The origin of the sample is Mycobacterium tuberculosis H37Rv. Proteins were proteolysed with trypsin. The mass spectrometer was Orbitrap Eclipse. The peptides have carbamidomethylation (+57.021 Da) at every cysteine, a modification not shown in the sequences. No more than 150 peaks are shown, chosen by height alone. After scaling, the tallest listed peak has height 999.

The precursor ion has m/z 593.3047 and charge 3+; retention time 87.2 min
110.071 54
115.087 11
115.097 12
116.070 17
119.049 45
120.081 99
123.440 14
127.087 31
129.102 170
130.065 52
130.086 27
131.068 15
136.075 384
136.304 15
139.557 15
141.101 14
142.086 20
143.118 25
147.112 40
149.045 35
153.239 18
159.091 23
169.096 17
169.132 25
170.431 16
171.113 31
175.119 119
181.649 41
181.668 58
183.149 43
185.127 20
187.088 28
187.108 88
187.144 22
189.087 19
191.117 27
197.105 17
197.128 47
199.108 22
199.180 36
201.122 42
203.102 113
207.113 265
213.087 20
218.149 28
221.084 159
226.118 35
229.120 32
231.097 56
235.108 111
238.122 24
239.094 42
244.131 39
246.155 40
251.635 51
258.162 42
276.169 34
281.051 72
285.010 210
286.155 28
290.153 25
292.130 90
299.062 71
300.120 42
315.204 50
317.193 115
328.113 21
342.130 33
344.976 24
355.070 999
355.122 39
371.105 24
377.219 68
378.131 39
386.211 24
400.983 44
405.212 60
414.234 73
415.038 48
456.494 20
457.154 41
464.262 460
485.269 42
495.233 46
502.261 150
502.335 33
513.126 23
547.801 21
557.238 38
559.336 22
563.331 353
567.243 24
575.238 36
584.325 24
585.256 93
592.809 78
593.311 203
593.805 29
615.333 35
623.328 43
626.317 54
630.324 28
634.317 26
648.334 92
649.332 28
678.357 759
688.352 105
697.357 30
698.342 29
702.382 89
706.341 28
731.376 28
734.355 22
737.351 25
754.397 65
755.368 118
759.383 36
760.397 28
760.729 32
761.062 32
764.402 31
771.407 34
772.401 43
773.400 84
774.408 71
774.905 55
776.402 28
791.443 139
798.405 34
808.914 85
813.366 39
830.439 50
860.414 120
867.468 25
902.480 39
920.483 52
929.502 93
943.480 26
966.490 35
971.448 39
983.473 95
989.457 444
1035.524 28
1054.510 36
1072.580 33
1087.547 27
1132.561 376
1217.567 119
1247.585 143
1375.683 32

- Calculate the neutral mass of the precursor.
  Evaluating 3 × (m/z − 1.00728) gives 1776.892 Da.

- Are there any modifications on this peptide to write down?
  No, none to report.

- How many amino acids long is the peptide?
  Peptide length = 15 residues.

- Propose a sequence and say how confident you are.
  1. TEFDDIKNLSLPETR - 98%

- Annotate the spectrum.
  175.119: y1, 276.169: y2, 405.212: y3, 502.261: y4, 251.635: y4++, 702.382: y6, 929.502: y8, 231.097: b2, 213.087: b2-H2O, 630.324: b11-NH3++, 678.357: b12-H2O++, 203.102: a2, 120.081: imm(F)
Likely interfering peptide: YAGIKDPDEIDVFAAR (3+, m/z 593.97): 235.108: b2, 246.155: y2, 292.130: b3, 317.193: y3, 464.262: y4, 563.331: y5, 648.334: b6, 791.443: y7, 860.414: b8, 920.483: y8, 989.457: b9, 1132.561: y10, 1217.567: b11, 1247.585: y11, 1375.683: y12